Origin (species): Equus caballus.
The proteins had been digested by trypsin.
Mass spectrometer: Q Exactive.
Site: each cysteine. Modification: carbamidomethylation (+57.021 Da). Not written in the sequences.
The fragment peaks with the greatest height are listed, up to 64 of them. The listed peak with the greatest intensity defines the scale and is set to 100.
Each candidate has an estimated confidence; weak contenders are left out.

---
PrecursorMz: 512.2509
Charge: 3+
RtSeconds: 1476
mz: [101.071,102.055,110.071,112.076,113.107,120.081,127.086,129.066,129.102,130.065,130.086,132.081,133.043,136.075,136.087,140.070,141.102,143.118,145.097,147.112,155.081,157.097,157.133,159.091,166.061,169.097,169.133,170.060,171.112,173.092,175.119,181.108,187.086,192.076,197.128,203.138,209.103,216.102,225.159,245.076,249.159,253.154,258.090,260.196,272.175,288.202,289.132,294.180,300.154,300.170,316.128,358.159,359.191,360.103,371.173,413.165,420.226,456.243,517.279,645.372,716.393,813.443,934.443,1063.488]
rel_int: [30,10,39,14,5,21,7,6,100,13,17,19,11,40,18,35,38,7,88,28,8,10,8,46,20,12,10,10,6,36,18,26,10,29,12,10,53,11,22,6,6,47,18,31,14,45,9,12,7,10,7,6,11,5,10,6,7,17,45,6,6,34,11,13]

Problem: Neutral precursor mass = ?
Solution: A neutral mass of 1533.731 Da follows from (m/z − 1.00728) × 3.

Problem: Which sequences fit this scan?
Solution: TALWEECKPCLK
Conf.: very high
Other contenders: none

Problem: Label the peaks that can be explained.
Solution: y1 = 147.112, y2 = 260.196, y3 = 420.226, y4 = 517.279, y5 = 645.372, y7 = 934.443, y8 = 1063.488, b2 = 173.092, y1-H2O = 129.102, y1-NH3 = 130.086, b2-H2O = 155.081, a2 = 145.097, int PCL = 371.173, imm(E) = 102.055, imm(C(cam)) = 133.043, imm(W) = 159.091

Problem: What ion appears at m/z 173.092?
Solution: m/z 173.092 represents b2, namely the first 2 residues (TA), charge 1+.